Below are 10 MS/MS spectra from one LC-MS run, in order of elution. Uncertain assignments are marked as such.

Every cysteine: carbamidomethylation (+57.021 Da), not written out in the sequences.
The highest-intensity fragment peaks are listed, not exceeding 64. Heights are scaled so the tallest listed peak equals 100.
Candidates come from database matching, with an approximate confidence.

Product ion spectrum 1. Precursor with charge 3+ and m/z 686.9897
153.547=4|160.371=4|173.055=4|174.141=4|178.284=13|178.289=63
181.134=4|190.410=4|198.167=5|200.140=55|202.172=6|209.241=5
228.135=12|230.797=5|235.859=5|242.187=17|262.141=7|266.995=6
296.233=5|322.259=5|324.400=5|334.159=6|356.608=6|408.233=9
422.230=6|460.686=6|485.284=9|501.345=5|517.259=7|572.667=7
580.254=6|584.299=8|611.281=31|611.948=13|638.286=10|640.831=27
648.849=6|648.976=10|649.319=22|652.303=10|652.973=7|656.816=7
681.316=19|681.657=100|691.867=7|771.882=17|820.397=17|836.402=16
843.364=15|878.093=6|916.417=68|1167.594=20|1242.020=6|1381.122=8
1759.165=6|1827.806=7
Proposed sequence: NICECSKPHIAN(-17.03)GPVHDK
Confidence: very weak, 35%
Other candidates: another sequence or form, moderate, 65%
Measured neutral mass: 2057.947 Da
Explained peaks:
y2+	262.141
y8+	820.397
y11+	1167.594
y11++	584.299
y13++	691.867
y14++	771.882
y15++	836.402
y16++	916.417
y17+++	648.976
b2+	228.135
b10-H2O++	611.281
a2+	200.140
p-NH3+++	681.316

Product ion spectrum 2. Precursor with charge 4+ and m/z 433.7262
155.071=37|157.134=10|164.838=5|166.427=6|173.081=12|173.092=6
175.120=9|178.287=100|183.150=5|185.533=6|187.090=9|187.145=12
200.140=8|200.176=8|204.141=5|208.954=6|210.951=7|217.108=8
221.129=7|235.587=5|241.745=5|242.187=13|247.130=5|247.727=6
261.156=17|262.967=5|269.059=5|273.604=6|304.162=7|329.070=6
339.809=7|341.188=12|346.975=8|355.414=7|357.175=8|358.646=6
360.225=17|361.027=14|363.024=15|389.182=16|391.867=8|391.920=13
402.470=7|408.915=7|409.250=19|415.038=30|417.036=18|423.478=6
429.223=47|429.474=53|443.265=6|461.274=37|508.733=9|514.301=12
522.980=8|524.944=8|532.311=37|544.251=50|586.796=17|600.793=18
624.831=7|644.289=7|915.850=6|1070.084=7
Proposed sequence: no peptide assigned
Measured neutral mass: 1730.876 Da

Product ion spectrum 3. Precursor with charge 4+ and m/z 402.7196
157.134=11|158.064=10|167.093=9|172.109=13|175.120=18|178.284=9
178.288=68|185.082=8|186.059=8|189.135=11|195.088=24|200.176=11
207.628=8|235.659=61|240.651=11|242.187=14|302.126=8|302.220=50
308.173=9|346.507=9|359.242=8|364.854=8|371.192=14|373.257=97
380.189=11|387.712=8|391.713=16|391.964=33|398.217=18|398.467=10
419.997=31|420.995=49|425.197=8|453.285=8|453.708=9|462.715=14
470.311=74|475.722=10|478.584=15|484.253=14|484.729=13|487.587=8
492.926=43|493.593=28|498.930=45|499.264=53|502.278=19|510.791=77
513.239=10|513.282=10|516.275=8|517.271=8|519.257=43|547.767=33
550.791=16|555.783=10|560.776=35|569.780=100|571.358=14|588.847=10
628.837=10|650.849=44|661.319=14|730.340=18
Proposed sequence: IGHTVEREDTPAIR(+14.02)
Confidence: strong, 90%
Other candidates: none close
PTMs: methylation on R14
Share of listed intensity explained: 50%
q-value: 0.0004
Protein: Large ribosomal subunit protein uL30 (rpmD, P0AG53)
Measured neutral mass: 1606.849 Da
Explained peaks:
y1+	189.135
y2+	302.220
y3+	373.257
y4+	470.311
y4++	235.659
y5+	571.358
y9++	550.791
y11++	650.849
y13+++	498.930
b3+	308.173
b9++	519.257
b9+++	346.507
b10++	569.780
b10+++	380.189
y1-NH3+	172.109
y4-NH3+	453.285
b10-H2O++	560.776
p-H2O++++	398.217
p-NH3++++	398.467
internal GH-CO	167.093
internal GH	195.088
y13+++ isotope	499.264

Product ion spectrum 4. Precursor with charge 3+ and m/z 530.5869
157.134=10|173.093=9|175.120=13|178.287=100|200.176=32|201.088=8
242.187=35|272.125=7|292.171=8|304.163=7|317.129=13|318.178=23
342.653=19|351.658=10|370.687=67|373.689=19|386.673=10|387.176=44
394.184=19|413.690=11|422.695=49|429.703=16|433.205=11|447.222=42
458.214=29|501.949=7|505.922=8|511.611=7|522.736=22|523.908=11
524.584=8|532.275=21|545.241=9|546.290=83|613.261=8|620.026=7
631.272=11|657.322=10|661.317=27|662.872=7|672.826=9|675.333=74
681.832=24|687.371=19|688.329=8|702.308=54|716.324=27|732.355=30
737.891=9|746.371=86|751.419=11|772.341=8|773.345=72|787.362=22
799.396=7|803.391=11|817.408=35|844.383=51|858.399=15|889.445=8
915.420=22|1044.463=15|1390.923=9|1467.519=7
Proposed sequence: REEESAAAAEVEE(+14.02)R
Confidence: weak, 50%
Other candidates: REEESAAAAEVE(+14.02)ER, very weak, 35%
The site of the modification is ambiguous.
Protein: DNA-binding protein H-NS (hns, P0ACG0)
Measured neutral mass: 1588.739 Da
Explained peaks (top candidate):
y1+	175.120
y2+	318.178
y3+	447.222
y4+	546.290
y5+	675.333
y6+	746.371
y6++	373.689
y7+	817.408
b5+	631.272
b6+	702.308
b6++	351.658
b7+	773.345
b7++	387.176
b8+	844.383
b8++	422.695
b9+	915.420
b9++	458.214
b10+	1044.463
b10++	522.736
y5-H2O+	657.322
y7-H2O+	799.396
b5-H2O+	613.261
b6-H2O++	342.653
b8-H2O++	413.690
p-H2O+++	524.584
internal AE-CO	173.093
internal AE	201.088
internal AAE	272.125

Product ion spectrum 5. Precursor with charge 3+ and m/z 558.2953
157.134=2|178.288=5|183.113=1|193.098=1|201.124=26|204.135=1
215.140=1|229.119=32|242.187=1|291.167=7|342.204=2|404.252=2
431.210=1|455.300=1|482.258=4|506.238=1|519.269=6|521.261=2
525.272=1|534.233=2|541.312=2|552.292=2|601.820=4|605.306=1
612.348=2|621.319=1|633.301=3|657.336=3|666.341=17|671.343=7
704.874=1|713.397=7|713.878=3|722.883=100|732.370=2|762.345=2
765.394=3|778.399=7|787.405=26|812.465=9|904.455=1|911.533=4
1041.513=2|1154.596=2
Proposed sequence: VELEN(-17.03)GHVVTAHISGK
Confidence: moderate, 70%
Other candidates: another sequence or form, very weak, 30%
Measured neutral mass: 1671.864 Da
Explained peaks:
y2+	204.135
y3+	291.167
y4+	404.252
y5+	541.312
y6+	612.348
y7+	713.397
y8+	812.465
y9+	911.533
y12++	601.820
y13++	666.341
y14++	722.883
y14+++	482.258
y15++	787.405
y15+++	525.272
b2+	229.119
b3+	342.204
b7+	762.345
b8++	431.210
y13-H2O++	657.336
y14-H2O++	713.878
y15-H2O++	778.399
a2+	201.124
p-H2O+++	552.292

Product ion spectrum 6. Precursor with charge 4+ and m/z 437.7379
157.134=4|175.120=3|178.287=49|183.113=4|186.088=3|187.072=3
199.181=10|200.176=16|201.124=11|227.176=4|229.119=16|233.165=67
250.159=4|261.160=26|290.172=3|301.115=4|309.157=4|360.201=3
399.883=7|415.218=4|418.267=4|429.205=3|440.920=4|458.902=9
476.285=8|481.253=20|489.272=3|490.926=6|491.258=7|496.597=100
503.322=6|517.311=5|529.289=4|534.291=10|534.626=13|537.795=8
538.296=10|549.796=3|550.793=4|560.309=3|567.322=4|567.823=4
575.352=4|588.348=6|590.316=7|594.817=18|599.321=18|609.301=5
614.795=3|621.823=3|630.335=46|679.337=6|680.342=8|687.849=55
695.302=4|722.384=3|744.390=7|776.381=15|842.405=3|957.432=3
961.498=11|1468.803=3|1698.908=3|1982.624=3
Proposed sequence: FLLDANLGKGEGDKE(+14.02)K
Confidence: strong, 90%
Other candidates: none close
PTMs: methylation on E15
Share of listed intensity explained: 71%
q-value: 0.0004
Protein: Pyruvate kinase II (pykA, P21599)
Measured neutral mass: 1746.922 Da
Explained peaks:
y2+	290.172
y3+	418.267
y5+	590.316
y7+	776.381
y9+	961.498
y9++	481.253
y10++	537.795
y11++	594.817
y12++	630.335
y13++	687.849
y13+++	458.902
y14++	744.390
y14+++	496.597
y15+++	534.291
b2+	261.160
b4+	489.272
b5+	560.309
y3-NH3++	201.124
y12-NH3++	621.823
y13-NH3++	679.337
b12-H2O++	599.321
a2+	233.165
internal AN	186.088
internal DA	187.072
internal LL-CO	199.181
internal LL	227.176
internal LD	229.119
internal DAN	301.115
y15+++ isotope	534.626
y10++ isotope	538.296

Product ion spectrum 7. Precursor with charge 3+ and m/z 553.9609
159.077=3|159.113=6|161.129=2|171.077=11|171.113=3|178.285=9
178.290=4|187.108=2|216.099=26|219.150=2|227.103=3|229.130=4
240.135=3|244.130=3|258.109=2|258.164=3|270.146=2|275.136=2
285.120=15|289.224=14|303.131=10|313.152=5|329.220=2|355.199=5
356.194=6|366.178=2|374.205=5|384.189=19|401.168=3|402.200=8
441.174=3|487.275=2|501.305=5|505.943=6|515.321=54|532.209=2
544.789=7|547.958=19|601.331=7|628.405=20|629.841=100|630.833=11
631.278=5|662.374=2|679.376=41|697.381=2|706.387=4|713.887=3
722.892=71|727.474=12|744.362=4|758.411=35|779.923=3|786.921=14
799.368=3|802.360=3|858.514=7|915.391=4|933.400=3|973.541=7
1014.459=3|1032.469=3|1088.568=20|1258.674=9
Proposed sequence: SGASVGIDDMVIPEK(+14.02)K
Confidence: weak, 40%
Other candidates: SGASVGIDDMVIPE(+14.02)KK, very weak, 30%; SGASVGIDDMVIPEKK(+14.02), very weak, 20%
The site of the modification is ambiguous.
Protein: DNA-directed RNA polymerase subunit beta' (rpoC, P0A8T8)
Measured neutral mass: 1658.861 Da
Explained peaks (top candidate):
y2+	289.224
y4+	515.321
y4++	258.164
y5+	628.405
y6+	727.474
y7+	858.514
y8+	973.541
y8++	487.275
y9+	1088.568
y9++	544.789
y10++	601.331
y11+	1258.674
y11++	629.841
y12++	679.376
y13++	722.892
y14++	758.411
y14+++	505.943
y15++	786.921
b3+	216.099
b4+	303.131
b5+	402.200
b9+	802.360
b10+	933.400
b11+	1032.469
y13-H2O++	713.887
b4-H2O+	285.120
b5-H2O+	384.189
b10-H2O+	915.391
b11-H2O+	1014.459
a4+	275.136
a5+	374.205
p-H2O+++	547.958
internal AS	159.077
internal SV-CO	159.113
internal GI	171.113
internal SV	187.108
internal PE	227.103
internal SVG	244.130
internal GIDD	401.168

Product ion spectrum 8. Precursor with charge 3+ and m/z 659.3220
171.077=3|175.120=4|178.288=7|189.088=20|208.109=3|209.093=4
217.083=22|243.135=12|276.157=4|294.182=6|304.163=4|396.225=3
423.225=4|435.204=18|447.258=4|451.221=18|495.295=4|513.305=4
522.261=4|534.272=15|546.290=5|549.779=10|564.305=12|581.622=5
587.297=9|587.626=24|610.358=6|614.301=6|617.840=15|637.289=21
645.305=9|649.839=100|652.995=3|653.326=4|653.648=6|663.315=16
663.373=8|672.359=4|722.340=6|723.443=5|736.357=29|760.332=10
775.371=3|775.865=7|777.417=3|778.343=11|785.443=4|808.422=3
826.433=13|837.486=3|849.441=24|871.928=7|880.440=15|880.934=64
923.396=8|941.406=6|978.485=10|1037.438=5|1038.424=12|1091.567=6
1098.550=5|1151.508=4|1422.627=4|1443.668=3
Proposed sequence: unidentified
Measured neutral mass: 1974.944 Da

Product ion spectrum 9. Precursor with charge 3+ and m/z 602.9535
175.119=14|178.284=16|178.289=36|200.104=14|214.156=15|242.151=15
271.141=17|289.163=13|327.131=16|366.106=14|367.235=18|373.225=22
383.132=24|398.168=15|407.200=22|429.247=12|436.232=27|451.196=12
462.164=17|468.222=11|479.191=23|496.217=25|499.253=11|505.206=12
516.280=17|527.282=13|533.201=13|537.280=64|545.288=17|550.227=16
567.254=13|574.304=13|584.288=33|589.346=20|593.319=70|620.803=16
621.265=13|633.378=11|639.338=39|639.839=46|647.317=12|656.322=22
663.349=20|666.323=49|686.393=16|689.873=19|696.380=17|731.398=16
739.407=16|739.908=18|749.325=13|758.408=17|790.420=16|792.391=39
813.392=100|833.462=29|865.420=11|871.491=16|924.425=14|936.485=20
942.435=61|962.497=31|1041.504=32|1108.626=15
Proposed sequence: N(-17.03)GNNLAAQVEFETFNR
Confidence: very weak, 25%
Other candidates: NGN(-17.03)NLAAQVEFETFNR, very weak, 25%; NGNN(-17.03)LAAQVEFETFNR, very weak, 25%; another sequence or form, very weak, 25%
The site of the modification is ambiguous.
Measured neutral mass: 1805.839 Da
Explained peaks (top candidate):
y1+	175.119
y2+	289.163
y3+	436.232
y4+	537.280
y5+	666.323
y6+	813.392
y6++	407.200
y7+	942.435
y8+	1041.504
y10++	620.803
y11++	656.322
b4+	383.132
b5+	496.217
b6+	567.254
b9+	865.420
y7-H2O+	924.425
y11-H2O++	647.317
b4-NH3+	366.106
b5-NH3+	479.191
b6-NH3+	550.227
b7-NH3+	621.265
b8-NH3+	749.325
a5+	468.222
internal AQ	200.104
internal AAQ	271.141

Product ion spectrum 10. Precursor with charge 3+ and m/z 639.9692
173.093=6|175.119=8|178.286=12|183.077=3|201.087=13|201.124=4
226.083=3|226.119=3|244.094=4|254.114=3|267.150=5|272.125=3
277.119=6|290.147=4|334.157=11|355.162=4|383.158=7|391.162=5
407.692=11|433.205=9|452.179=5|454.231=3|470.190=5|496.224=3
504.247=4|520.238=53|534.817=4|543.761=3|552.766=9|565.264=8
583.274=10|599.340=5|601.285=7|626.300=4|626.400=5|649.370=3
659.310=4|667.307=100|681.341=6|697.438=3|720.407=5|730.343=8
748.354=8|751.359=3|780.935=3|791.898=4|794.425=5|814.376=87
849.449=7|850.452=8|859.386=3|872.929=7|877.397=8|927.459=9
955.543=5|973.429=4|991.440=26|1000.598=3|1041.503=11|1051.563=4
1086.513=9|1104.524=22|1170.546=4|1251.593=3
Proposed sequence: EAAESLFENLFFSE(+14.02)DR
Confidence: strong, 85%
Other candidates: another sequence or form, very weak, 15%
PTMs: methylation on E14
Share of listed intensity explained: 77%
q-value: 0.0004
Protein: DNA-directed RNA polymerase subunit beta (rpoB, P0A8V4)
Measured neutral mass: 1916.886 Da
Explained peaks:
y1+	175.119
y2+	290.147
y3+	433.205
y4+	520.238
y5+	667.307
y5++	334.157
y6+	814.376
y6++	407.692
y7+	927.459
y8+	1041.503
y9+	1170.546
y10++	659.310
b2+	201.087
b3+	272.125
b6+	601.285
b7+	748.354
b8+	877.397
b9+	991.440
b10+	1104.524
b11+	1251.593
b2-H2O+	183.077
b3-H2O+	254.114
b4-H2O+	383.158
b5-H2O+	470.190
b6-H2O+	583.274
b7-H2O+	730.343
b8-H2O+	859.386
b9-H2O+	973.429
b10-H2O+	1086.513
a2+	173.093
internal SL	201.124
internal EN-H2O	226.083
internal EN	244.094
internal FE	277.119
internal FEN	391.162
internal LFEN	504.247

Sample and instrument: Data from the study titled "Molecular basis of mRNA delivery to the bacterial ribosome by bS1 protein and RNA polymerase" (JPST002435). The specimen is from Escherichia coli. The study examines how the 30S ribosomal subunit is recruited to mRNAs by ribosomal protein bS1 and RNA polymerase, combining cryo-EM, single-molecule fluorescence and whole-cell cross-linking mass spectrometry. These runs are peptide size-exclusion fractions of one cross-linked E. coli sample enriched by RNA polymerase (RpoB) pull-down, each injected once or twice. The sample: fraction: peptide SEC fraction 10. Enzymatic digestion was performed using trypsin. Fragment spectra were generated by HCD and measured on Orbitrap Fusion Lumos.